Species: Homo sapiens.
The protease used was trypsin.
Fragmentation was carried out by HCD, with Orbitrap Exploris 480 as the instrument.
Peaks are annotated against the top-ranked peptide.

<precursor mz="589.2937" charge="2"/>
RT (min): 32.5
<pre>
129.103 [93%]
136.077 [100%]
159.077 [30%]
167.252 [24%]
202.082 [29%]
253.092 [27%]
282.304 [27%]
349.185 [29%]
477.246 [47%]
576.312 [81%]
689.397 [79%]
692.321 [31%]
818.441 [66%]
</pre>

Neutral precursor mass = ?
The neutral mass is 1176.573 Da, from (m/z − 1.00728) × 2.

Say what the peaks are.
y5 (576.312) | y6 (689.397) | y7 (818.441) | y4 (477.246) | b2 (159.077) | int(SN) (202.082) | y3 (349.185)

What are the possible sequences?
ASNSELVQSSR
Probability correct: 99%

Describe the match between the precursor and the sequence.
The calculated m/z equals 589.2940; accordingly, the error equals -0.5 ppm.

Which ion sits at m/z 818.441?
The ion at m/z 818.441 is y7, corresponding to the last 7 residues (ELVQSSR), charge 1+.

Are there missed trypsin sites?
It has none.